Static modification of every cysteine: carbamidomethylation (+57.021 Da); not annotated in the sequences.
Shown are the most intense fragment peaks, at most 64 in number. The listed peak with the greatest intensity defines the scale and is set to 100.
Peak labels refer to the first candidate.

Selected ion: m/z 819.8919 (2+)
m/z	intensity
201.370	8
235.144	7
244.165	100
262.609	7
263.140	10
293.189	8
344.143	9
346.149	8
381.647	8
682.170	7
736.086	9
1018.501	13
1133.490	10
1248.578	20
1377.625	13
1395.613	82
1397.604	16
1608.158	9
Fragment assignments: 244.165 y2; 1018.501 y9; 1248.578 y11; 263.140 b2; 1395.613 b12; 1377.625 b12-H2O; 235.144 a2
Likeliest peptide: YVQTEFDRPGSDPK
Assignment confidence: 0.90
Error: +0.4 ppm; Matched intensity: 71%; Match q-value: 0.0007; Protein match: Porin (aq_1862, O67714); Protein positions: 321-334; Protein's organism: Aquifex aeolicus; Observed mass: 1637.769 Da; Order taken from the database: Y1-V2, T4-E5, F6-D12, P13-K14

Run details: The sample comes from Aquifex aeolicus. The proteins underwent trypsin digestion. Instrument: Q Exactive, HCD.